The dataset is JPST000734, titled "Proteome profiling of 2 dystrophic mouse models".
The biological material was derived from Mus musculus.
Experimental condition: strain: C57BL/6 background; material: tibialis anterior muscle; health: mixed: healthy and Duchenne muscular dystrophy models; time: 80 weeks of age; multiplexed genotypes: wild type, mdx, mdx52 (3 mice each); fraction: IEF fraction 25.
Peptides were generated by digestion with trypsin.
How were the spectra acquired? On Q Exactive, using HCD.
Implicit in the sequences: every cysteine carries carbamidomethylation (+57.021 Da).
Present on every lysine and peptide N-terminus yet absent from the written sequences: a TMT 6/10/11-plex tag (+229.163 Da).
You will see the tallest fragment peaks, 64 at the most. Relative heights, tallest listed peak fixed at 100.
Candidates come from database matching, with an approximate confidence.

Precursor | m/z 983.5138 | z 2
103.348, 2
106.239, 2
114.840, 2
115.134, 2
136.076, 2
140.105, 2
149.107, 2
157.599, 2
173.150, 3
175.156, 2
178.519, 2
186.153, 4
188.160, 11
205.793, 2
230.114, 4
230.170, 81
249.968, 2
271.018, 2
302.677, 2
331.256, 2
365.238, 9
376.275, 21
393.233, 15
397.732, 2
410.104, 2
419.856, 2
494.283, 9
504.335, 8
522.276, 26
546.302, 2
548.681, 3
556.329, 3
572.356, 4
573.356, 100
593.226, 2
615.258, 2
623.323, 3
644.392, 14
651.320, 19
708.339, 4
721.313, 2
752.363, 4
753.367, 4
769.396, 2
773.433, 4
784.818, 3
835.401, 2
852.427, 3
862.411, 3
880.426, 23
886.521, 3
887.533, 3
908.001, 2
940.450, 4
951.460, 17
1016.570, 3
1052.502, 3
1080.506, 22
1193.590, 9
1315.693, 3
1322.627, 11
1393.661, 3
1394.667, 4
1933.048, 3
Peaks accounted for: y1 at 376.28; y2 at 504.34; y3 at 573.36; y4 at 644.39; y5 at 773.43; y6 at 886.52; y10 at 1315.69; b1 at 393.23; b2 at 522.28; b3 at 651.32; b4 at 752.36; b5 at 880.43; b6 at 951.46; b7 at 1080.51; b8 at 1193.59; b9 at 1322.63; b10 at 1393.66; y3-NH3 at 556.33; b5-H2O at 862.41; a1 at 365.24; a2 at 494.28; a3 at 623.32; a5 at 852.43; a7 at 1052.50; TQ internal at 230.11; Y immonium at 136.08; whole tag at 230.17; b10 13C at 1394.67
Interpretation: YEETQAELEAS[-18.0106]QK (prob. 0.90)
Mods: dehydration on S11
Monoisotopic mass: 1965.0097 Da
Error: +1.7 ppm
Matched intensity: 82%
Cleavages seen: 12 of 12
Source protein: Myosin-4 (Myh4, Q5SX39)
Residues: 1464-1476
Measured neutral mass: 1965.013 Da
Order taken from the database: none